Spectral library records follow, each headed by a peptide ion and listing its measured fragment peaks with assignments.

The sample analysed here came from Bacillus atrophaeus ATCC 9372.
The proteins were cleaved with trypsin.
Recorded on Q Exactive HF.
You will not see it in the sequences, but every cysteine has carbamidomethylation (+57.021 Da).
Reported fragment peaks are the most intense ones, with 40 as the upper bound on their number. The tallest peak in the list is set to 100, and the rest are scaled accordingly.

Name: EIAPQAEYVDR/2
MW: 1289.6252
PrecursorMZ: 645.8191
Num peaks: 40
100.113 5
101.071 6 imm Q
115.086 11
129.102 15
141.102 6
175.119 23 y(1)
186.124 5
197.128 13
198.123 5 internal PQ-CO
200.140 14
215.139 61 a(2)
225.122 11 b(2)-H2O
226.118 44 internal PQ
228.133 6
243.134 33 b(2)
244.130 5
248.159 11
288.202 11
296.161 6 b(3)-H2O
297.156 11 internal APQ
389.214 9 y(3)
426.195 6 internal PQAE
431.704 12 y(7)-H2O²⁺
480.726 22 y(8)-NH3²⁺
489.237 100 y(8)²⁺
524.754 13 y(9)²⁺
552.273 17 y(4)
593.282 5
637.331 5
681.320 19 y(5)
706.360 9
752.356 66 y(6)
819.442 7
862.408 8 y(7)-H2O
863.387 14 y(7)-NH3
880.412 28 y(7)
977.467 93 y(8)
1048.513 25 y(9)
1062.556 5
1063.549 5
Posterior probability: 0.99

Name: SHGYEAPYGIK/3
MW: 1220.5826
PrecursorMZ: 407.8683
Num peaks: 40
86.097 100 imm L/I
102.055 23 imm E
110.071 21 imm H
120.081 10
129.102 46 y(1)-H2O
130.050 17
130.086 33 y(1)-NH3
136.076 28 imm Y
147.113 42 y(1)
175.119 30
199.180 49
225.098 46 b(2)
227.175 16
233.128 20 internal PY-CO
234.971 10
236.967 30
261.123 10 internal PY
276.998 10
282.120 25 b(3)
289.170 33 y(5)²⁺
317.218 32 y(3)
318.144 37 internal PYG
357.224 11
403.233 20
417.186 16 a(4)
417.244 11
445.181 17 b(4)
472.250 27
480.280 49 y(4)
487.262 10
488.262 17
533.768 9
542.768 13
546.231 9 a(5)
556.212 10 b(5)-H2O
574.225 53 b(5)
577.333 70 y(5)
586.330 39
587.333 78
645.258 22 b(6)
Posterior probability: 0.99

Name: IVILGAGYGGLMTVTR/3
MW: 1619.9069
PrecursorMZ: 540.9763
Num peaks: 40
120.081 15
129.102 10
136.075 63 imm Y
143.117 7 internal LG-CO
171.112 7 internal LG
175.118 19 y(1)
185.164 51 a(2)
193.097 11
199.180 16 internal IL-CO
213.159 51 b(2)
227.175 8 internal IL
228.134 5 internal GGL
259.140 8 y(2)-NH3
276.166 14 y(2)
281.221 5
284.195 8 internal ILG
321.155 8
326.243 18 b(3)
375.233 27 y(3)
412.248 6
434.235 6
454.299 6
476.282 81 y(4)
511.326 10
589.313 11 y(5)-H2O
590.303 5
596.412 5 a(7)
607.321 100 y(5)
624.407 12 b(7)
674.386 5
689.361 6
720.405 14 y(6)
777.427 21 y(7)
816.440 9 y(8)-H2O
834.448 56 y(8)
836.442 6
901.510 6 b(10)
997.503 6 y(9)
1054.531 11 y(10)
1182.593 16 y(12)
Posterior probability: 0.99

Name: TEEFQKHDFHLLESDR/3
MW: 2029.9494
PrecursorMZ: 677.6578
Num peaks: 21
173.128 24
175.119 58 y(1)
203.102 71 a(2)
231.098 46 b(2)
360.140 22 b(3)
377.177 23 y(3)
499.667 21
502.701 21
508.759 32 y(8)²⁺
509.264 32 y(8)²⁺+i
556.320 25
619.312 100 y(5)
621.337 25
634.803 26 y(10)²⁺
726.421 45
732.384 98 y(6)
754.363 36 b(12)-H2O²⁺
869.434 27 y(7)
900.935 41 y(14)²⁺
1268.609 28 y(10)
1382.816 22
Posterior probability: 0.99